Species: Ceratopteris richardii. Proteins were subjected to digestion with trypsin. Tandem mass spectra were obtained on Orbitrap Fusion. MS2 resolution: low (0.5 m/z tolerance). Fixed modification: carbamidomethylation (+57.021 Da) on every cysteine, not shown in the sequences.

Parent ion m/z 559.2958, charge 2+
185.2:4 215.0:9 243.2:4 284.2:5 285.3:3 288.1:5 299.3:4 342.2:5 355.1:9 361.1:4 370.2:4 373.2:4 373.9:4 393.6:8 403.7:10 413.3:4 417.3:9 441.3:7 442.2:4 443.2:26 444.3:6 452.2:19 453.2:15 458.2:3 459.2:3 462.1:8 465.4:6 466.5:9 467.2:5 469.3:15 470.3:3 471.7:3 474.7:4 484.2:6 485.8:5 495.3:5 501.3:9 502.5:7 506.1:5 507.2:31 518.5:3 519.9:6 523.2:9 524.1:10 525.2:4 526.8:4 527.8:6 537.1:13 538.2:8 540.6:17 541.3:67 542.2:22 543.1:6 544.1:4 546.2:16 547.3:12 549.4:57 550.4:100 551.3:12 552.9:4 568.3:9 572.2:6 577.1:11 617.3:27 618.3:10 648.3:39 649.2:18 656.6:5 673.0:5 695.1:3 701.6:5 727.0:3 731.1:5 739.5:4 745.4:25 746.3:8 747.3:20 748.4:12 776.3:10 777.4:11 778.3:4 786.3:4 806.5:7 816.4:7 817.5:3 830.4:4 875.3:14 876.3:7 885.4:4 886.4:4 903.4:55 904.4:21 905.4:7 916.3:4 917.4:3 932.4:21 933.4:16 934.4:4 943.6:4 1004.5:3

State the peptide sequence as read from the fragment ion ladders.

The precursor's neutral mass is 1116.577 Da, given m/z 559.2958 and charge 2+.

y series read C-terminus first; origin at water plus a proton (19.018):
y2 288.1: +269.1 = perhaps L/I + R (order unknown)
y3 417.3: +129.2 = E
y4 546.2: +128.9 = E
y5 617.3: +71.1 = A
y6 745.4: +128.1 = K/Q
y7 816.4: +71.0 = A
y8 903.4: +87.0 = S
y9 1004.5: +101.1 = T
Whole peptide (MH+) minus the last y ion: 113.1 = L/I

b ions, from the N-terminus, starting at a proton (1.007):
b2 215.0: +214.0 = perhaps D + V, or L/I + T (order unknown)
b? 501.3: +286.3 = an unresolved gap
b? 572.2: +70.9 = A
b? 830.4: +258.2 = tentatively E + E
Subtracting water and the last b ion from MH+: 269.2 = perhaps L/I + R (order unknown)

What the steps support is LTSA(K/Q)AEE[gap 269.1]; they leave the rest open. Any L could be I.

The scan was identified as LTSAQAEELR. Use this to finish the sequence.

The gap of 269.1 is LR, calculated 269.185.
The whole peptide comes to 1116.578 Da, against 1116.577 measured.

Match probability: 99%
Assigned peaks: p-H2O²⁺ (550.4), y8 (903.4), y5 (617.3), y6 (745.4), y8 M+1 (904.4), y8²⁺ (452.2), y4 (546.2), y5 M+1 (618.3), b5 (501.3), b4-H2O (355.1), b2 (215.0), y3 (417.3), y6 M+1 (746.3), y7 (816.4), b5-NH3 (484.2), b6 (572.2), y2 (288.1), b3-H2O (284.2), y8-NH3 (886.4), b8 (830.4), y8-H2O (885.4), y9 (1004.5), y7 M+1 (817.5)